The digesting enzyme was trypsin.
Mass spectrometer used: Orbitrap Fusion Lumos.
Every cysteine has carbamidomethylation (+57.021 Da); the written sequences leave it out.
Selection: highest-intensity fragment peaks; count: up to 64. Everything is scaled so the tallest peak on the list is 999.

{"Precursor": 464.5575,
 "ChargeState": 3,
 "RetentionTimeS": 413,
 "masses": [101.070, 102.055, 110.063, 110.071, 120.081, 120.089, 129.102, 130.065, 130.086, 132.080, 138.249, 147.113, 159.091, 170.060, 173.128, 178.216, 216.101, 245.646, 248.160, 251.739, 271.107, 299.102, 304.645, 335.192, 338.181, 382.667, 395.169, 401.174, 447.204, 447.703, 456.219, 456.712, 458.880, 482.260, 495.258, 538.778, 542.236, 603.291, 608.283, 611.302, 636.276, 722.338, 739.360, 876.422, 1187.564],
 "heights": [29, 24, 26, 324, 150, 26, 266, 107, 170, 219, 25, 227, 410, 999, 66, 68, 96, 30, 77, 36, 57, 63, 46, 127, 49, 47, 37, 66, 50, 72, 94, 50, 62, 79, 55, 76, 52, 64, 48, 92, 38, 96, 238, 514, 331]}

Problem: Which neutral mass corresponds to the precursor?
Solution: It is 1390.651 Da, since (m/z − 1.00728) × 3 gives that value.

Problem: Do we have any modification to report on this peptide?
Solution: No modification to report.

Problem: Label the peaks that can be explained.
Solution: 876.422 y7 | 159.091 imm(W) | 1187.564 y10-H2O | 110.071 imm(H) | 129.102 y1-H2O | 739.360 y6 | 147.113 y1 | 130.086 y1-NH3 | 120.081 imm(F) | 335.192 y3 | 722.338 y6-NH3 | 611.302 y5 | 482.260 y4 | 248.160 y2 | 603.291 y10²⁺ | 458.880 prec-NH3³⁺ | 495.258 y8²⁺ | 542.236 int HQEF | 338.181 int SLH | 382.667 b6-NH3²⁺ | 395.169 int HQE | 101.070 imm(Q) | 102.055 imm(E)

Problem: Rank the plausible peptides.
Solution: WESLHQEFSTK
Estimated probability: 99%

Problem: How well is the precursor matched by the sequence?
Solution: We calculate m/z 464.5579, so the error is -0.8 ppm.